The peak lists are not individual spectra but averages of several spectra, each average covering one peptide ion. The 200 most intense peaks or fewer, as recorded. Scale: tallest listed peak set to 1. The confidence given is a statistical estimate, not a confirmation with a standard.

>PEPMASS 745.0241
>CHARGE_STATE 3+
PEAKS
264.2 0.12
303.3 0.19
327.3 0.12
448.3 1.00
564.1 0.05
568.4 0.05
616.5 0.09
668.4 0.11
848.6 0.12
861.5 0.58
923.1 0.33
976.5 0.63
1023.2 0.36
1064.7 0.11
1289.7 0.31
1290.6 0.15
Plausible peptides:
1. STAEEANAAVEALN(deam)GTEVGDRK - 0.90
PTMs: deamidation on N14 | Chemical formula: C90H149N27O39 | Theoretical neutral mass: 2232.0506 Da | Order not shown by the fragments: S1-T2, A3-E4, E5-V10, E11-L13, G15-D20, R21-K22
Peaks accounted for:
303.3  y2
564.1  b12-H2O^2+
861.5  y8
923.1  y18^2+
976.5  y9
1023.2  y20^2+
1064.7  y21-H2O^2+
1289.7  y12
1290.6  y12 M+1

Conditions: Sample organism: Zea mays. For these spectra the fragmentation method was HCD. Fragment masses are of low resolution, good to about 0.5 m/z.